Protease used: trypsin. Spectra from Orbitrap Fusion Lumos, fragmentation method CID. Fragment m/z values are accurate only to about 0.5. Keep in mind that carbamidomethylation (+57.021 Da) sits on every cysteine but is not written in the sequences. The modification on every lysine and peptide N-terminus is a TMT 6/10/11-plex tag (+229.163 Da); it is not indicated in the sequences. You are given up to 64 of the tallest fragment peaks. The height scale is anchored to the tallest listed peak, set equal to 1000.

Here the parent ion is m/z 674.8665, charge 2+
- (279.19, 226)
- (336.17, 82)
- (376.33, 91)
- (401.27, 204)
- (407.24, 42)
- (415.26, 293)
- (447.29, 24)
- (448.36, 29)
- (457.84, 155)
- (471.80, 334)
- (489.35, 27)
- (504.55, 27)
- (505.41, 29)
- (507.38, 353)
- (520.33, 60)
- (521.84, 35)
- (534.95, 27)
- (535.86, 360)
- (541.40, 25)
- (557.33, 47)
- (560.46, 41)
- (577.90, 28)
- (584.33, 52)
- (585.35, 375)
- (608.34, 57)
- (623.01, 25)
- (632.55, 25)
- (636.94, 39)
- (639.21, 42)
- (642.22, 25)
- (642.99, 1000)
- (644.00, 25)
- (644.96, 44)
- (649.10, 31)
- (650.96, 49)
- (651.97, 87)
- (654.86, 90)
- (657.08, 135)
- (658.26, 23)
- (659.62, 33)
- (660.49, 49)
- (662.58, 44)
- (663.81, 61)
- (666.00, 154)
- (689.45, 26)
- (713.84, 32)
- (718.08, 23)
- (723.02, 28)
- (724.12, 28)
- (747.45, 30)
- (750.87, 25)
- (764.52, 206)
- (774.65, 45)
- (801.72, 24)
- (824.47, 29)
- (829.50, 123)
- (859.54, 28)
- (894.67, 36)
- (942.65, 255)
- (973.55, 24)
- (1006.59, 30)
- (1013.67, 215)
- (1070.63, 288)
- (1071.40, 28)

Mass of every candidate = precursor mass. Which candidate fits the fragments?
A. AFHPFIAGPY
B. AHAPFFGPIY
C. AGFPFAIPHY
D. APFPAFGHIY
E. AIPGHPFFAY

Candidate A, AFHPFIAGPY. The b and y ions that match come to 16 for A, 1 for B, 3 for C, 4 for D and 3 for E.

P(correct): 99%
Fragment assignments: y2 +PY = 279.19, y3 +G = 336.17, y4 +A = 407.24, y5 +I = 520.33, y7 +PF = 764.52, b2 +AF = 448.36, b3 +H = 585.35, b5 +PF = 829.50, b5^2 = 415.26, b6 +I = 942.65, b6^2 = 471.80, b7 +A = 1013.67, b7^2 = 507.38, b8 +G = 1070.63, b8^2 = 535.86, a3 = 557.33, p-18^2 = 666.00